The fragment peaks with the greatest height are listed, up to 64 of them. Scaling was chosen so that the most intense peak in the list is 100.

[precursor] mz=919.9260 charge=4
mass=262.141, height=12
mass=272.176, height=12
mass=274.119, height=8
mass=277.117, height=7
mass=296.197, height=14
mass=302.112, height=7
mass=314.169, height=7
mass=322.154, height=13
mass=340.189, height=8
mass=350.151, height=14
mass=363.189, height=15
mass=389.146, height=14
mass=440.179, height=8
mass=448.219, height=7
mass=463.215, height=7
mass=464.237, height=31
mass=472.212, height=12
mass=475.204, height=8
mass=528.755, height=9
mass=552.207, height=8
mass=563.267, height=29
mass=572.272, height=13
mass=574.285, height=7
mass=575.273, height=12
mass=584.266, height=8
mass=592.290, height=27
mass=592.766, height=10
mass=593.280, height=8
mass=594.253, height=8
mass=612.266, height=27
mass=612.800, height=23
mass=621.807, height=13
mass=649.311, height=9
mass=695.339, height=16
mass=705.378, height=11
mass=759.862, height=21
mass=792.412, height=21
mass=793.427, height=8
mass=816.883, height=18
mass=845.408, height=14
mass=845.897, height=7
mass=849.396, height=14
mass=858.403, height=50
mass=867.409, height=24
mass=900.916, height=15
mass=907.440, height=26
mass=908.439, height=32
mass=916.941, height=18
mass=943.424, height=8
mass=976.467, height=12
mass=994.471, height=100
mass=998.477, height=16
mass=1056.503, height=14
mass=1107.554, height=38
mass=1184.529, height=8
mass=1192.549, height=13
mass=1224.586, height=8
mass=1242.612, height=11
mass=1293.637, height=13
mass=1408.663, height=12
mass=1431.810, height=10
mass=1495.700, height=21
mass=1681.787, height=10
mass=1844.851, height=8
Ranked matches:
  EAHHHPYAISVFENTVYWSDWISDSIQTTDK [firm]
PTMs: none
Calculated monoisotopic mass: 3675.6906 Da
Share of listed intensity explained: 80%
Bond coverage: 24 of 30
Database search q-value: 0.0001
Stretches of unproven order: E1-H4, P6-A8, D30-K31
Fragment matches: 994.471: y9; 858.403: b15-H2O²⁺; 1107.554: y10; 464.237: y4; 563.267: b10-H2O²⁺; 592.290: y5; 612.266: b5; 907.440: y8; 867.409: b15²⁺; 612.800: b11-H2O²⁺; 759.862: b13²⁺; 1495.700: y13; 792.412: y7; 916.941: b16²⁺; 816.883: b14²⁺; 998.477: b17²⁺; 695.339: b12²⁺; 363.189: y3; 350.151: internal YW; 1056.503: b9; 389.146: internal WSD; 621.807: b11²⁺; 1192.549: b20²⁺; 322.154: internal YW-CO; 1293.637: y11; 572.272: b10²⁺; 976.467: y9-H2O; 1408.663: y12; 472.212: b8²⁺; 262.141: y2; 575.273: y5-NH3; 1242.612: b11; 705.378: y6; 1681.787: y14; 528.755: b9²⁺; 1844.851: y15; 552.207: internal YWSD; 594.253: b5-H2O; 1224.586: b11-H2O; 274.119: internal WS; 943.424: b8; 475.204: b4; 574.285: y5-H2O; 302.112: internal DW; 277.117: internal FE

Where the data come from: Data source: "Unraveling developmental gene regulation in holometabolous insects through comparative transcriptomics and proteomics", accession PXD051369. Species sampled: Bombyx mori. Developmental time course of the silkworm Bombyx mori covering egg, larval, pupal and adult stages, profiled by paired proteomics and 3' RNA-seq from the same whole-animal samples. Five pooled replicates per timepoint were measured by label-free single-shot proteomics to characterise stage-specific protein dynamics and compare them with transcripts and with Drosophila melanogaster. Enzymatic digestion was performed using trypsin. Note that the data were acquired on Orbitrap Exploris 480 with HCD fragmentation.